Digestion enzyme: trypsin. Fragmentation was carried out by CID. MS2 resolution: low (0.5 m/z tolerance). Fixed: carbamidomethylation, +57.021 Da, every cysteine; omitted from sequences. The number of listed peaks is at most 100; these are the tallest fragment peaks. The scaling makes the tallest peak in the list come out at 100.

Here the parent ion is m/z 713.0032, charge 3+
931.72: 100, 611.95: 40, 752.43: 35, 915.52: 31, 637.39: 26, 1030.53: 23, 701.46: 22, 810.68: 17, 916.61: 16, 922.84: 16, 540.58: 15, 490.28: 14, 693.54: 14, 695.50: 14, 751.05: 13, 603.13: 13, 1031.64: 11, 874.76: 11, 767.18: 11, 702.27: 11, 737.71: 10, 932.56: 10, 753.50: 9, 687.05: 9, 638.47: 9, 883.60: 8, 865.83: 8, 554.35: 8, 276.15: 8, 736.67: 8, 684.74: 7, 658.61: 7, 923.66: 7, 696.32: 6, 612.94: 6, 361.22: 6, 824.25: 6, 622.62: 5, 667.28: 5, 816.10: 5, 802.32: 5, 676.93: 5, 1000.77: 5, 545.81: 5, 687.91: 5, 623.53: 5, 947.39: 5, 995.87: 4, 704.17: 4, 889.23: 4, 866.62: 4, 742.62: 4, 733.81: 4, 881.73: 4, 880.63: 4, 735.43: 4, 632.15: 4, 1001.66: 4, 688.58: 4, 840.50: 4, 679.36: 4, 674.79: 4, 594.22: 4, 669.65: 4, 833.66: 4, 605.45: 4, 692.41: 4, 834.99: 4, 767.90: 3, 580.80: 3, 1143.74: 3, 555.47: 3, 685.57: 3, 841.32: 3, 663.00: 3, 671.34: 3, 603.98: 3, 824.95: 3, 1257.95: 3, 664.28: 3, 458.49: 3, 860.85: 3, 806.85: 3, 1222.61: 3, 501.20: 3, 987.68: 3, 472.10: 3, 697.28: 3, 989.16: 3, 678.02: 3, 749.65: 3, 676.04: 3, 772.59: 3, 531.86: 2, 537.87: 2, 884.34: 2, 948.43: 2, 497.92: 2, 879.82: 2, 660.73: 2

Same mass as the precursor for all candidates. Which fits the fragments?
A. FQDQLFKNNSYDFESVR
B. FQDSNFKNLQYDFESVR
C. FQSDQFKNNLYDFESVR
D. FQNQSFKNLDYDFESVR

Final answer: D, FQNQSFKNLDYDFESVR. Matched b and y ions per candidate: 19 for A, 16 for B, 21 for C and 26 for D.

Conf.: high
Fragment assignments:
b2: 276.15
y3: 361.22
y4: 490.28
b9++: 554.35
b10-H2O++: 603.13
b10++: 611.95
y5: 637.39
y5 M+1: 638.47
y11++ or b11++: 693.54
b12++: 751.05
y6 or b6: 752.43
y12++: 767.18
y13++: 810.68
y14++: 874.76
y7: 915.52
y7 M+1: 916.61
y15++: 931.72
y8: 1030.53
y8 M+1: 1031.64
b10: 1222.61